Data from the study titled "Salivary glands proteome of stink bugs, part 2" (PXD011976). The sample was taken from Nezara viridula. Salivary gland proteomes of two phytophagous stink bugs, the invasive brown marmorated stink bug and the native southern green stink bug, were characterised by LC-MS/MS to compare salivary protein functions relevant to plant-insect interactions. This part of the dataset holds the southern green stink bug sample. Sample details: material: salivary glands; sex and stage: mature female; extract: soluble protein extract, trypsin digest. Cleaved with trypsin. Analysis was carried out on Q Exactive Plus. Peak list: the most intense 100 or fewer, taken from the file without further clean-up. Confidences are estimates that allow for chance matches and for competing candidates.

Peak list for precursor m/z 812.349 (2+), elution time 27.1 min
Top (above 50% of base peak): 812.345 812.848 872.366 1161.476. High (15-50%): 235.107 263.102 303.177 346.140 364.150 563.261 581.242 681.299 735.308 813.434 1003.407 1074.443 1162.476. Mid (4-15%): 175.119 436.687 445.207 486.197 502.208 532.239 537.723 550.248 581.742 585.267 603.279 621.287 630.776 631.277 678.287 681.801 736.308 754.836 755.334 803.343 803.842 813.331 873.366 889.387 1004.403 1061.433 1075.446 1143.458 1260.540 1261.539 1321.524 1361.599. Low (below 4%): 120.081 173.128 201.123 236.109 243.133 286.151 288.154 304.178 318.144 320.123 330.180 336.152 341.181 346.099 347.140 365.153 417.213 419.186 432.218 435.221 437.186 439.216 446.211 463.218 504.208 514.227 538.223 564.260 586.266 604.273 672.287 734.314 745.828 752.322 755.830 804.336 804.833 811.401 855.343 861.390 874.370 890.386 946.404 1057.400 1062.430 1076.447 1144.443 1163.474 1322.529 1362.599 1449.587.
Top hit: DFTVSAMHGDMEQR - firm
Elemental formula: C66H102N20O24S2
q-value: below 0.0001
Source protein: Eukaryotic initiation factor 4A (NEZAVI_LOCUS6332, A0A9P0H688)
Precursor neutral mass: 1622.683 Da
Ions assigned: 120.081 immonium F | 173.128 int TV-CO | 175.119 y1 | 201.123 int TV | 235.107 a2 | 236.109 a2 isotope | 263.102 b2 | 286.151 y2-NH3 | 288.154 int TVS | 303.177 y2 | 304.178 y2 isotope | 336.152 a3 | 346.140 b3-H2O | 347.140 b3-H2O isotope | 364.150 b3 | 365.153 b3 isotope | 432.218 y3 | 435.221 a4 | 436.687 y7 2+ | 437.186 y7 2+ isotope | 445.207 b4-H2O | 446.211 b4-H2O isotope | 463.218 b4 | 502.208 y8 2+ | 532.239 b5-H2O | 537.723 y9 2+ | 538.223 y9 2+ isotope | 550.248 b5 | 563.261 y4 | 564.260 y4 isotope | 581.242 y10 2+ | 581.742 y10 2+ isotope | 603.279 b6-H2O | 621.287 b6 | 630.776 y11 2+ | 631.277 y11 2+ isotope | 678.287 y5 | 681.299 y12 2+ | 681.801 y12 2+ isotope | 734.314 b7-H2O | 735.308 y6 | 736.308 y6 isotope | 745.828 y13-H2O 2+ | 752.322 b7 | 754.836 y13 2+ | 755.334 y13 2+ isotope | 755.830 y13 2+ 2nd isotope | 803.343 p-H2O 2+ | 803.842 p-H2O 2+ isotope | 804.336 p-H2O 2+ 2nd isotope | 804.833 p-H2O 2+ 3rd isotope | 812.345 p 2+ | 812.848 p 2+ isotope | 855.343 y7-NH3 | 861.390 a8 | 872.366 y7 | 873.366 y7 isotope | 874.370 y7 2nd isotope | 889.387 b8 | 890.386 b8 isotope | 946.404 b9 | 1003.407 y8 | 1004.403 y8 isotope | 1061.433 b10 | 1062.430 b10 isotope | 1074.443 y9 | 1075.446 y9 isotope | 1076.447 y9 2nd isotope | 1143.458 y10-H2O | 1144.443 y10-NH3 | 1161.476 y10 | 1162.476 y10 isotope | 1163.474 y10 2nd isotope | 1260.540 y11 | 1261.539 y11 isotope | 1321.524 b12 | 1322.529 b12 isotope | 1361.599 y12 | 1362.599 y12 isotope | 1449.587 b13